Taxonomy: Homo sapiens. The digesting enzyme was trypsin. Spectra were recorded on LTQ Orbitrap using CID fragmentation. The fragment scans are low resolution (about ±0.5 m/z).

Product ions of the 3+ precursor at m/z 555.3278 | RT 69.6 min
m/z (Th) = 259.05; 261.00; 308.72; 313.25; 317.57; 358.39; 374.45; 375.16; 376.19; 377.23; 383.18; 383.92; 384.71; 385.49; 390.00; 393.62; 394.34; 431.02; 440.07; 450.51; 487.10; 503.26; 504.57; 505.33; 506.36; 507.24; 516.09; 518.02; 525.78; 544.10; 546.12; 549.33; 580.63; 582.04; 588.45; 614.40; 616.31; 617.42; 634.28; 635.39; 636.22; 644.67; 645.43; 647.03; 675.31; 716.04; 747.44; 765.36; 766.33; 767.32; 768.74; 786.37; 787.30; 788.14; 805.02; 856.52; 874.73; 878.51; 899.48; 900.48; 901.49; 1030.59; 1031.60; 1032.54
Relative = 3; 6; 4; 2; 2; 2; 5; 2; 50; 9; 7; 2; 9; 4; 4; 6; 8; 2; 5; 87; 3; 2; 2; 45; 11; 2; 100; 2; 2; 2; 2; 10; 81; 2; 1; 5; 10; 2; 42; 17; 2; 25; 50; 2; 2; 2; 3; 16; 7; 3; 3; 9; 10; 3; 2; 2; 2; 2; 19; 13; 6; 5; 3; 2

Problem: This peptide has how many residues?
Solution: It contains 11 residues.

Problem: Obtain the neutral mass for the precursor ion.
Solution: In daltons, 1662.962, from (m/z − 1.00728) × 3.

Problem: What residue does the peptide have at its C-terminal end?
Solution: Residue: lysine (K).

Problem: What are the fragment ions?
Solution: 376.19 [y1], 505.33 [y2], 634.28 [y3], 317.57 [y3²⁺], 765.36 [y4], 383.18 [y4²⁺], 614.40 [b4], 786.37 [b6], 393.62 [b6²⁺], 899.48 [b7], 450.51 [b7²⁺], 1030.59 [b8], 516.09 [b8²⁺], 580.63 [b9²⁺], 644.67 [b10²⁺], 616.31 [y3-H2O], 384.71 [b6-H2O²⁺], 549.33 [parent-H2O³⁺], 377.23 [y1 M+1], 506.36 [y2 M+1], 617.42 [y3-H2O M+1], 635.39 [y3 M+1], 766.33 [y4 M+1], 900.48 [b7 M+1], 1031.60 [b8 M+1]

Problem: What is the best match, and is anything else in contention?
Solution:
  (tmt)-SIAITALMEEK(tmt)	99%

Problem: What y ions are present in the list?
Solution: y1, y2, y3 and y4.

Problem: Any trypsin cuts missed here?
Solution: It has none.

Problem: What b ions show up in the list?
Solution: b4, b6, b7, b8, b9 and b10.